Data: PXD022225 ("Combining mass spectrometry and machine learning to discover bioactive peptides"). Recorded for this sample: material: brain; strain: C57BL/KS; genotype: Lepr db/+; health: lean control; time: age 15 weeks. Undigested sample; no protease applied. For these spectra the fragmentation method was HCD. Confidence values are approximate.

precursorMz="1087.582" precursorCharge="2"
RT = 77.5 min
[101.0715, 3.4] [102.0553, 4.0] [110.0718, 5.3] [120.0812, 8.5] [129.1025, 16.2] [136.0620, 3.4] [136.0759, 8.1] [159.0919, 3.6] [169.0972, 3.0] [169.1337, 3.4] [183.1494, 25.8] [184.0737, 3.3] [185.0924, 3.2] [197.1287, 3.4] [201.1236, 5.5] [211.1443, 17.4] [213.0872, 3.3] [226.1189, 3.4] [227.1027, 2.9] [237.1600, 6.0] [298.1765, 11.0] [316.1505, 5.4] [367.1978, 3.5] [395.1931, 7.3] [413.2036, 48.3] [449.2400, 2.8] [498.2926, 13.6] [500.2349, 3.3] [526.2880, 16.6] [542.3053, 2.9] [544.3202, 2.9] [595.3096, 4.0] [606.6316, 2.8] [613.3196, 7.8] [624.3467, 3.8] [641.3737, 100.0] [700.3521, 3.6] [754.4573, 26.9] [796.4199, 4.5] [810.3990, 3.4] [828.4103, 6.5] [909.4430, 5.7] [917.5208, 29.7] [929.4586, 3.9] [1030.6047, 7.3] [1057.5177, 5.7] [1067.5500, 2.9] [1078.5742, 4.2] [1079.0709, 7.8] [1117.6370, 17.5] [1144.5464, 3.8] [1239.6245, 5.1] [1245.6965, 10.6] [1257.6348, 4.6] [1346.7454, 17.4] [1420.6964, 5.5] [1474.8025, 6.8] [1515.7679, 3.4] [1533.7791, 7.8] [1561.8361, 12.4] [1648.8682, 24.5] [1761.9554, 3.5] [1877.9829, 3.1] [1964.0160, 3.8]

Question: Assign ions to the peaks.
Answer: 641.3737 [y6] | 413.2036 [b4] | 917.5208 [y8] | 754.4573 [y7] | 183.1494 [a2] | 1648.8682 [y15] | 1117.6370 [y10] | 1346.7454 [y12] | 211.1443 [b2] | 526.2880 [b5] | 498.2926 [a5] | 1561.8361 [y14] | 298.1765 [b3] | 1245.6965 [y11] | 136.0759 [imm Y] | 613.3196 [b6] | 1533.7791 [b14] | 1079.0709 [p-NH3++] | 395.1931 [b4-H2O] | 1030.6047 [y9] | 1474.8025 [y13] | 828.4103 [b8] | 1057.5177 [b10] | 1420.6964 [b13] | 201.1236 [int(LS)] | 316.1505 [int(LSD)] | 1239.6245 [b12-H2O] | 1257.6348 [b12] | 1078.5742 [p-H2O++] | 595.3096 [b6-H2O] | 929.4586 [b9] | 624.3467 [y6-NH3] | 1144.5464 [b11] | 1964.0160 [y18] | 700.3521 [b7] | 1761.9554 [y16] | 810.3990 [b8-H2O] | 1515.7679 [b14-H2O] | 101.0715 [imm Q] | 544.3202 [y5]

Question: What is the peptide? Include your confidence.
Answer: PLSDISSQTQSIYIPRGVNV
Est. probability: 99%
Other contenders: none found